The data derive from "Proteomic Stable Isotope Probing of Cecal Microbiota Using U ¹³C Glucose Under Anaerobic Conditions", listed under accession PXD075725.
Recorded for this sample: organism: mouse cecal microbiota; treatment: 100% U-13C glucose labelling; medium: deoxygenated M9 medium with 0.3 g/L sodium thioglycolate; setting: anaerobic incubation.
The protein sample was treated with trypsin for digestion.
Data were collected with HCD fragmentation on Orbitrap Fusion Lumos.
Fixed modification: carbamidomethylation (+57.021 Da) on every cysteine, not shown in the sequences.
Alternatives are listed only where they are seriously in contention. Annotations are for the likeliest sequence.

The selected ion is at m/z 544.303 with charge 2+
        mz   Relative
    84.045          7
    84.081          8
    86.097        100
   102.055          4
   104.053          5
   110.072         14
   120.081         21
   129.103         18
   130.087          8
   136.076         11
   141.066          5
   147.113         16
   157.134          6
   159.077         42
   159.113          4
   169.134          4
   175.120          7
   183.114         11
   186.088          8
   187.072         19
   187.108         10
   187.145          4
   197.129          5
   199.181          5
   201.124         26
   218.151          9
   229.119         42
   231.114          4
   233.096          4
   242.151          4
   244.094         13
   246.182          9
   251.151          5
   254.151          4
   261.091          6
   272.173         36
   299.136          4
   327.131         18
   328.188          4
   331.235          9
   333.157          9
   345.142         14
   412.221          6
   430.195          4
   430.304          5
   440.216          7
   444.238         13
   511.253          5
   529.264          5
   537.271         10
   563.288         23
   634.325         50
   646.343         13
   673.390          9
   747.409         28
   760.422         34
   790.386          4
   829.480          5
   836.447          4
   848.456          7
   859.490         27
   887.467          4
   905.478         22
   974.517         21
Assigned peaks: y1 (147.113), y2 (218.151), y3 (331.235), y4 (430.304), y6 (673.390), y7 (760.422), y8 (859.490), y9 (974.517), b2 (229.119), b3 (328.188), b5 (529.264), y1-H2O (129.103), y1-NH3 (130.087), b5-H2O (511.253), a2 (201.124), VSNE internal (430.195), E-H2O immonium (84.045), K-NH3 immonium (84.081), L/I immonium (86.097), E immonium (102.055)
Leading candidate: IDVSNEVLAK (0.99)
Mods: none
Calculated mass: 1086.5921 Da
Share of listed intensity explained: 41%
Bonds covered: 9 of 9
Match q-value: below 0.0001